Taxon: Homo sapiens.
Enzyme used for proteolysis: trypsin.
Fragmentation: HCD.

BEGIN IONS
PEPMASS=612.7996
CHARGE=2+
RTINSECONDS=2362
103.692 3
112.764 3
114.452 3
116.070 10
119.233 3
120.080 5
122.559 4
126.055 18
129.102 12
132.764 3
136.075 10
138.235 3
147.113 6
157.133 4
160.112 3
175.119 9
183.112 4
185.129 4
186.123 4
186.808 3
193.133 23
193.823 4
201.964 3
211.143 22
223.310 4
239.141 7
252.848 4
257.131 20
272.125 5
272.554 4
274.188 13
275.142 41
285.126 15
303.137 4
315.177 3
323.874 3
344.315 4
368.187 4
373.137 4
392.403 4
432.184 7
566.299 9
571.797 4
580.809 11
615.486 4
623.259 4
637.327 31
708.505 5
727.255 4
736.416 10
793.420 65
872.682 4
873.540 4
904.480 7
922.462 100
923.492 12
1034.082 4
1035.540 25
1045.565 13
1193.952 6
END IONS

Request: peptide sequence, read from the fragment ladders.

The precursor at m/z 612.7996 with charge 2+ has a neutral mass of 1223.585 Da.

y ladder as read from the C-terminus, with water plus a proton (19.018) as the base:
y1 175.119: +156.101 = R
y2 274.188: +99.069 = V
y4 566.299: +292.111 = tentatively E + Y, order unknown
y5 637.327: +71.028 = A
y? 793.420: +156.093 = tentatively R, or G + V, order unknown
y? 922.462: +129.042 = E
y? 1035.540: +113.078 = L/I
Step from the final y ion to the whole peptide (MH+): 189.05 = M(+15.99) with the terminal +42.01

b ladder, read from the N-terminal end, beginning with a proton (1.007):
b? 303.137: +302.130 = a gap of unknown composition
b? 432.184: +129.047 = E

What the steps support is (ac)-M(ox)LE[156.093 Da]A[292.111 Da]VR; they leave the rest open. Each L may be isoleucine.

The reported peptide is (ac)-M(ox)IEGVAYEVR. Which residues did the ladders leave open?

156.093 Da is GV, whose residues add up to 156.090.
292.111 Da is YE, whose residues add up to 292.106.
Its calculated mass is 1223.586 Da, and the precursor gives 1223.585.

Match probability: 0.99
Identified fragments:
* 136.08 = immonium Y
* 175.12 = y1
* 239.14 = b2-CH4SO
* 274.19 = y2
* 275.14 = a2
* 285.13 = b2-H2O
* 303.14 = b2
* 432.18 = b3
* 566.30 = y4
* 637.33 = y5
* 793.42 = y7
* 922.46 = y8
* 1035.54 = y9